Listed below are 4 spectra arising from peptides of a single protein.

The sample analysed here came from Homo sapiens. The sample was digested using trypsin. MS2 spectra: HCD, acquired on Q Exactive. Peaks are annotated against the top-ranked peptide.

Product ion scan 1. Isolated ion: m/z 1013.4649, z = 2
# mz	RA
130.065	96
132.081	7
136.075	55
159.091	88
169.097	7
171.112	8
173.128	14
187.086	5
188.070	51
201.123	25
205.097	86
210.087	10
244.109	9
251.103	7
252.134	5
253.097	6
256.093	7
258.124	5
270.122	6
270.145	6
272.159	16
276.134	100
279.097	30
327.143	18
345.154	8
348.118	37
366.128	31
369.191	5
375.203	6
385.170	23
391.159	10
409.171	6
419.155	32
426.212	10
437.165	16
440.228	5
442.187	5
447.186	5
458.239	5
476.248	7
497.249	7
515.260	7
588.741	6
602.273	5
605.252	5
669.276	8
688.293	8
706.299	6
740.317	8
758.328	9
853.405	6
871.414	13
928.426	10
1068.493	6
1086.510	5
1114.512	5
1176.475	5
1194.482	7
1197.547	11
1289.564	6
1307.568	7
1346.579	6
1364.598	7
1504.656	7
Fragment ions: 205.10 -> y1 +W; 276.13 -> y2 +A; 375.20 -> y3 +V; 476.25 -> y4 +T; 279.10 -> b2 +YD; 366.13 -> b3 +S; 437.17 -> b4 +A; 605.25 -> b6 +PA; 706.30 -> b7 +T; 1194.48 -> b13; 1307.57 -> b14 +L; 1364.60 -> b15 +G; 187.09 -> y1-18; 258.12 -> y2-18; 458.24 -> y4-18; 348.12 -> b3-18; 419.16 -> b4-18; 688.29 -> b7-18; 1176.48 -> b13-18; 1289.56 -> b14-18; 1346.58 -> b15-18; 251.10 -> a2; 409.17 -> a4; 169.10 -> internal-AP; 171.11 -> internal-LG; 173.13 -> internal-TV-28; 201.12 -> internal-TV; 244.11 -> internal-GW; 252.13 -> internal-PAT-18; 270.15 -> internal-PAT; 272.16 -> internal-TVA; 327.14 -> internal-GWT-18; 345.15 -> internal-GWT; 385.17 -> internal-PATD; 136.08 -> imm. Y; 159.09 -> imm. W
Proposed sequence: YDSAPATDGSGTALGWTVAW
Estimated probability: 99%

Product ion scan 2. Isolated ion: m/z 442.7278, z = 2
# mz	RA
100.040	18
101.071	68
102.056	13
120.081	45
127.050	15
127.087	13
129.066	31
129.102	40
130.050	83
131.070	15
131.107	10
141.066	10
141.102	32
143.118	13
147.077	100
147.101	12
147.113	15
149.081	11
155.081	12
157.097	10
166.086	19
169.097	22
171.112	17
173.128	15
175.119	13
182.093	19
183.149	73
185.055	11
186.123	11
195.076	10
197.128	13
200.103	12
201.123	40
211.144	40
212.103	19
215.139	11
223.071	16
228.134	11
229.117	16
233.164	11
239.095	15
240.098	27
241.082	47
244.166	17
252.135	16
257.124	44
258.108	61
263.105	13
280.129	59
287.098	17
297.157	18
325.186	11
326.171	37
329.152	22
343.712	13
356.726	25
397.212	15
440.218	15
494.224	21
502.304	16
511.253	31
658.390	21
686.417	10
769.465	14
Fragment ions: 147.08 -> y1 +Q; 212.10 -> b2 +NP; 325.19 -> b3 +L; 440.22 -> b4 +D; 511.25 -> b5 +A; 129.07 -> y1-18; 130.05 -> y1-17; 257.12 -> y2-18; 258.11 -> y2-17; 195.08 -> b2-17; 494.22 -> b5-17; 326.17 -> internal-PLD; 101.07 -> imm. Q
Proposed sequence: NPLDAVQQ
Estimated probability: 98%

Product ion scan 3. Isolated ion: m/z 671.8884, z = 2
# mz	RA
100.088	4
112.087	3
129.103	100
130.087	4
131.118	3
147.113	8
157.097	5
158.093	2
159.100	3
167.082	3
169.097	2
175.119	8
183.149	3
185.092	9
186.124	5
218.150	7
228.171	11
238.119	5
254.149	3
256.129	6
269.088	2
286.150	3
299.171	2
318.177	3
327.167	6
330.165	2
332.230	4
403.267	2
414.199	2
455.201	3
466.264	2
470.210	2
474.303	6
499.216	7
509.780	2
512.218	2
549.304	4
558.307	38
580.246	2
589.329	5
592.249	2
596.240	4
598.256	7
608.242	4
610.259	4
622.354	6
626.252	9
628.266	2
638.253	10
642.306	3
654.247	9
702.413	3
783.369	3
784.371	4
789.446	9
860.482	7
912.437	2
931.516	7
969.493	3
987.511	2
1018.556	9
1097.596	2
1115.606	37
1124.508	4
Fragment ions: 147.11 -> y1 +K; 332.23 -> y2 +K(+57.02); 403.27 -> y3 +A; 474.30 -> y4 +A; 589.33 -> y5 +D; 702.41 -> y6 +I; 789.45 -> y7 +S; 860.48 -> y8 +A; 931.52 -> y9 +A; 466.26 -> y9^2+; 1018.56 -> y10 +S; 509.78 -> y10^2+; 1115.61 -> y11 +P; 558.31 -> y11^2+; 622.35 -> y12^2+ +K; 228.17 -> b2 +VK; 129.10 -> y1-18; 130.09 -> y1-17; 1097.60 -> y11-18; 549.30 -> y11-18^2+; 238.12 -> internal-PSA-18; 256.13 -> internal-PSA; 327.17 -> internal-PSAA; 414.20 -> internal-PSAAS
Proposed sequence: VKPSAASIDAAK(+57.02)K
Estimated probability: 90%

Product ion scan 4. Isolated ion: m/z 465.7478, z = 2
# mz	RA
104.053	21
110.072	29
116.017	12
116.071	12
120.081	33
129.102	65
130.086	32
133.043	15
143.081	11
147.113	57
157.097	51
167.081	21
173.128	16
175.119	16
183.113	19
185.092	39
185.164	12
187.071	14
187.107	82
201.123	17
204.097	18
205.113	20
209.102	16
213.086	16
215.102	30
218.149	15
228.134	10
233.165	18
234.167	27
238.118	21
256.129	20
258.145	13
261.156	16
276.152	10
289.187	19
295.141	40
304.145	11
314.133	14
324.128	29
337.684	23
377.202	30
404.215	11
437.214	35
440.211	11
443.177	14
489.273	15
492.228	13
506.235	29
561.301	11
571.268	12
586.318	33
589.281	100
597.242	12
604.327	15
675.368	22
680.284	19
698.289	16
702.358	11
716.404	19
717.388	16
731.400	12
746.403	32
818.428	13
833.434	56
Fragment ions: 147.11 -> y1 +K; 218.15 -> y2 +A; 289.19 -> y3 +A; 404.22 -> y4 +D; 604.33 -> y6 +SI; 675.37 -> y7 +A; 746.40 -> y8 +A; 833.43 -> y9 +S; 185.09 -> b2 +PS; 256.13 -> b3 +A; 129.10 -> y1-18; 130.09 -> y1-17; 201.12 -> y2-17; 586.32 -> y6-18; 167.08 -> b2-18; 238.12 -> b3-18; 157.10 -> a2; 228.13 -> a3
Proposed sequence: PSAASIDAAK
Estimated probability: 99%

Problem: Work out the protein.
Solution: Streptavidin (P22629, Streptomyces avidinii).

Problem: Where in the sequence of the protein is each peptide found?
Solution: YDSAPATDGSGTALGWTVAW (84-103), VKPSAASIDAAKK (157-169), PSAASIDAAK (159-168), NPLDAVQQ (176-183).

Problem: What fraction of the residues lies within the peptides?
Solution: The peptides cover 41 of the 183 residues, i.e. 22%.